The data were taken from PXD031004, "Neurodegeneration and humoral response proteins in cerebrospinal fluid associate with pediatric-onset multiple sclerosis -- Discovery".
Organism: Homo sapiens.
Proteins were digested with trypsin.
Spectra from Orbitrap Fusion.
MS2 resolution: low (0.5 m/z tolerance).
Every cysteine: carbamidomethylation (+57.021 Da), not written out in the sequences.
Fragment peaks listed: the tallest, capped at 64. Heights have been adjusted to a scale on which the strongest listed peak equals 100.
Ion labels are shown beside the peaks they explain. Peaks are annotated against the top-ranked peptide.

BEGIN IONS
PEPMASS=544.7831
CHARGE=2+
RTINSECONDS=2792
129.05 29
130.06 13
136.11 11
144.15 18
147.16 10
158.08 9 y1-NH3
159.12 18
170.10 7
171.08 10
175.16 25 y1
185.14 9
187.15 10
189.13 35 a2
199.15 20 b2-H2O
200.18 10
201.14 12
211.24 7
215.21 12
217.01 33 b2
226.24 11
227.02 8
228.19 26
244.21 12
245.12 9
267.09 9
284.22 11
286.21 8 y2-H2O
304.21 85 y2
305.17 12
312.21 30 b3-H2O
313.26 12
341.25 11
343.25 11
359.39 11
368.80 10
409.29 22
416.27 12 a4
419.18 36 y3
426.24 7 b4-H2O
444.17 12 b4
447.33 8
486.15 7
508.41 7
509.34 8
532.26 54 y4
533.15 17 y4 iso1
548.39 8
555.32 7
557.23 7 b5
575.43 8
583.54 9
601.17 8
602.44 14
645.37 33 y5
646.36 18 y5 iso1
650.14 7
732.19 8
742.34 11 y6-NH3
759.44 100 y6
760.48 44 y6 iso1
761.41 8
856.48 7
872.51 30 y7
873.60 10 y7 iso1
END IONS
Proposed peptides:
1. DTINLLDQ[Deamidated]R	99%
Formula: C45H77N13O18; Theoretical neutral mass: 1087.5510 Da; Precursor mass error: +0.6 ppm; Matched intensity: 58%; Backbone bonds with an ion: 7 of 8; From protein: Golgi membrane protein 1 (GOLM1, Q8NBJ4); Protein's organism: Homo sapiens; Order not shown by the fragments: D1-T2